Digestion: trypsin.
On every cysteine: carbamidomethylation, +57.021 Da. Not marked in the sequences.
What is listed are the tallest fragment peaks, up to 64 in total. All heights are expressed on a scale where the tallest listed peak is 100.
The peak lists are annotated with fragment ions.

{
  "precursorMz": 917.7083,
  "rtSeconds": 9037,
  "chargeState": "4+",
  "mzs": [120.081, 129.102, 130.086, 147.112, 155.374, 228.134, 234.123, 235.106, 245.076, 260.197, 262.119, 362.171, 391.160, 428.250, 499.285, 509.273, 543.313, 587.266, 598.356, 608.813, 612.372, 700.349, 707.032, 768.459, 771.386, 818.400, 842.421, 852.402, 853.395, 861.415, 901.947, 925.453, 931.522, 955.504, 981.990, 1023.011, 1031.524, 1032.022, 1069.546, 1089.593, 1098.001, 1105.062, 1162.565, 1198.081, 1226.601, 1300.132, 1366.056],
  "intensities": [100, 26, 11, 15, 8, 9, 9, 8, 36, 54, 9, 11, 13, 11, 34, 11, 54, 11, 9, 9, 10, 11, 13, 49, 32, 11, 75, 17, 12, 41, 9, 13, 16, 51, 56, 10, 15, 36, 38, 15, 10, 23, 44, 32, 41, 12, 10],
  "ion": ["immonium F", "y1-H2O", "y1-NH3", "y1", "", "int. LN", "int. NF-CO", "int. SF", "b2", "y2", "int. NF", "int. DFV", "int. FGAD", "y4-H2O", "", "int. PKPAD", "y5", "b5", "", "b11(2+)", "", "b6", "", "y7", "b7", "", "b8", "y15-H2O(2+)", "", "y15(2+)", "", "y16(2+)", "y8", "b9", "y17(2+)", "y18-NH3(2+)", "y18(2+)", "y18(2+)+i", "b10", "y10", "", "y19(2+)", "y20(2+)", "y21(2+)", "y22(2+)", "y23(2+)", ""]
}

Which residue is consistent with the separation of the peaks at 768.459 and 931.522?
The spacing comes out at 163.063. That corresponds to tyrosine (Y), residue mass 163.063.

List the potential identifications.
DEVKDLAALNFGADFVLQSFCHTSAYPKPADIK, confident